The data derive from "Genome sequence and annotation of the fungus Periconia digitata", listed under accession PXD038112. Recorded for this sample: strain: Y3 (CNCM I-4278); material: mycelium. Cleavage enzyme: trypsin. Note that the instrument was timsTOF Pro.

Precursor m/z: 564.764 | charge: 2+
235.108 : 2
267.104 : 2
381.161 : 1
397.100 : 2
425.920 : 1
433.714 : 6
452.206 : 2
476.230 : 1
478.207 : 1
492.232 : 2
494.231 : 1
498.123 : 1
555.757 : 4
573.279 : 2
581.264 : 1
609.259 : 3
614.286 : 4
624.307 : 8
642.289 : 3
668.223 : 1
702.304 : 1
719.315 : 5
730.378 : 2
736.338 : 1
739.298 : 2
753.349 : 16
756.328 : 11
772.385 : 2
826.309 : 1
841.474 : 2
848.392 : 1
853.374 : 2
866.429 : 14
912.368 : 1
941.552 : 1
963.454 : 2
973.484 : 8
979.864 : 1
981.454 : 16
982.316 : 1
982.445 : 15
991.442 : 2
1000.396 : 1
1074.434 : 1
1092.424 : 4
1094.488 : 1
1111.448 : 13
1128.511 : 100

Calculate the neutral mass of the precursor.
1127.513 Da, from (m/z − 1.00728) × 2.

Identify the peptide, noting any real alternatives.
FDIEHNPEK
Conf.: high

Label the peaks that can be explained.
a2 (235.108), y7++ (433.714), internal IEHN (494.231), precursor-H2O++ (555.757), a5 (614.286), y5 (624.307), b5 (642.289), y6-NH3 (736.338), b6-NH3 (739.298), y6 (753.349), b6 (756.328), b7 (853.374), y7 (866.429), y8-H2O (963.454), y8 (981.454), b8 (982.445)